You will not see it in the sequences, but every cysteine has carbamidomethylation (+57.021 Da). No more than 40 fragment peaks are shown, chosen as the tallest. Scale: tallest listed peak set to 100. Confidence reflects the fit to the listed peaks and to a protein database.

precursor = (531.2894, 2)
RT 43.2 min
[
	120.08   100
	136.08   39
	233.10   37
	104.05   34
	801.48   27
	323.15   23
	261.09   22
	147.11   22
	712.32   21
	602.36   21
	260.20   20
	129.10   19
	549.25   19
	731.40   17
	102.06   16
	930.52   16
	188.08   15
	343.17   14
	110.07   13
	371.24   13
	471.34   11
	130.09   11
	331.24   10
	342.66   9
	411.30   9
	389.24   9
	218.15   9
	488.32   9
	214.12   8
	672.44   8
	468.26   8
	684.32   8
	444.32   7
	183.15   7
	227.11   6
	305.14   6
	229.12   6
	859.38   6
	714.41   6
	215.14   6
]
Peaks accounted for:
147.11  y1 +K
218.15  y2 +A
331.24  y3 +L
444.32  y4 +L
672.44  y6 +EV
801.48  y7 +E
930.52  y8 +E
261.09  b2 +ME
129.10  y1-18
130.09  y1-17
233.10  a2
102.06  E immonium
104.05  M immonium
Top hit: MEEEVLLAK (almost certain, 99%)
Modifications: none; Elemental formula: C46H80N10O16S; Explained intensity: 36%

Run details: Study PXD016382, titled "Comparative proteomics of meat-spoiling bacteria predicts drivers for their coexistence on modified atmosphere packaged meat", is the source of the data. Sample details: material: bacterial cells; medium: meat simulation medium; time: exponential growth phase. Proteolysis was carried out with trypsin. Setup: Q Exactive HF-X, HCD.